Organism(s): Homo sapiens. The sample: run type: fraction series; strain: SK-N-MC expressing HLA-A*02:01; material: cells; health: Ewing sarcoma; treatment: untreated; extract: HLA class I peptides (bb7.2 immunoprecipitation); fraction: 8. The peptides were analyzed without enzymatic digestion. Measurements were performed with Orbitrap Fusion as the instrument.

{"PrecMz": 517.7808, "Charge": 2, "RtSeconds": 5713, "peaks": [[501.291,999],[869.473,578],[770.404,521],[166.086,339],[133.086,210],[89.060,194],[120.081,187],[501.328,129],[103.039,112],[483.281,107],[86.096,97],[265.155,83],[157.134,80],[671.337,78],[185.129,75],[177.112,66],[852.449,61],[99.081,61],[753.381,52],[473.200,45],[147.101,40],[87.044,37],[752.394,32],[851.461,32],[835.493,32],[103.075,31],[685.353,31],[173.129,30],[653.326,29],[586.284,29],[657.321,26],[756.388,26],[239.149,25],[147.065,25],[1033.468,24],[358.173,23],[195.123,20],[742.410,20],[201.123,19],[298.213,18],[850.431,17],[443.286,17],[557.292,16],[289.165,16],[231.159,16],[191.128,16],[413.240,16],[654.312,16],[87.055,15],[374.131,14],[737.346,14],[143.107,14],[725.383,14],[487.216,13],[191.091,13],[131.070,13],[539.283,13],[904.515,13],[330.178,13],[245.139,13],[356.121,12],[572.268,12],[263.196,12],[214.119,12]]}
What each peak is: 166.086 [y1], 265.155 [y2], 737.346 [y7], 850.431 [y8], 185.129 [b2], 298.213 [b3], 413.240 [b4], 557.292 [b6], 671.337 [b7], 770.404 [b8], 869.473 [b9], 539.283 [b6-H2O], 653.326 [b7-H2O], 654.312 [b7-NH3], 752.394 [b8-H2O], 753.381 [b8-NH3], 851.461 [b9-H2O], 852.449 [b9-NH3], 157.134 [a2], 742.410 [a8], 214.119 [internal-NV], 358.173 [internal-GSNV], 374.131 [internal-DGSN], 86.096 [L/I immonium], 87.055 [N immonium], 120.081 [F immonium]
Plausible peptides: {"ALLDGSNVVF": 0.99}
Modifications: none | Formula: C47H75N11O15 | Monoisotopic mass: 1033.5444 Da | Organism: Homo sapiens | Order not shown by the fragments: A1-L2, G5-S6